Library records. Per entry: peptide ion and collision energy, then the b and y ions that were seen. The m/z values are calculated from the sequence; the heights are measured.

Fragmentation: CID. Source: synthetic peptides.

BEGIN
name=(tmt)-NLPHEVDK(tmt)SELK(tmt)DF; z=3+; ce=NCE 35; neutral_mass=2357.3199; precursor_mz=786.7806
344.21 / 21 "b1"
346.21 / 2 "b4^2"
410.73 / 2 "b5^2"
457.30 / 27 "b2"
517.78 / 2 "b7^2"
554.35 / 2 "b3"
638.37 / 9 "y3"
662.90 / 100 "y7^2"
691.41 / 8 "b4"
696.41 / 8 "b8^2"
720.41 / 9 "y8^2"
739.92 / 6 "b9^2"
751.46 / 14 "y4"
769.95 / 21 "y9^2"
804.44 / 13 "b10^2"
820.45 / 12 "b5"
834.47 / 11 "y10^2"
860.99 / 5 "b11^2"
880.50 / 5 "y5"
903.00 / 12 "y11^2"
919.52 / 5 "b6"
951.52 / 87 "y12^2"
967.53 / 9 "y6"
1008.06 / 14 "y13^2"
1034.55 / 41 "b7"
1324.79 / 4 "y7"
1439.81 / 1 "y8"
END

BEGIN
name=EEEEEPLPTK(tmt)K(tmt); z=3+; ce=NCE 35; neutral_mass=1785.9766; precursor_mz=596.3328
259.09 / 7 "b2"
367.27 / 2 "y2^2"
376.28 / 6 "y1"
388.14 / 6 "b3"
417.79 / 2 "y3^2"
466.32 / 55 "y4^2"
517.18 / 3 "b4"
522.86 / 4 "y5^2"
571.39 / 100 "y6^2"
635.91 / 15 "y7^2"
646.22 / 12 "b5"
700.43 / 9 "y8^2"
706.36 / 4 "b10^2"
743.27 / 2 "b6"
764.95 / 9 "y9^2"
856.36 / 4 "b7"
END

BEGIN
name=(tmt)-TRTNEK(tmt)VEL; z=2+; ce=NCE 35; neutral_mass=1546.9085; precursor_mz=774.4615
487.32 / 3 "b2"
594.86 / 17 "b6^2"
609.36 / 2 "y8^2"
644.39 / 19 "b7^2"
702.41 / 5 "b4"
708.91 / 100 "b8^2"
717.47 / 75 "y4"
831.45 / 14 "b5"
846.51 / 2 "y5"
960.56 / 3 "y6"
1061.60 / 6 "y7"
END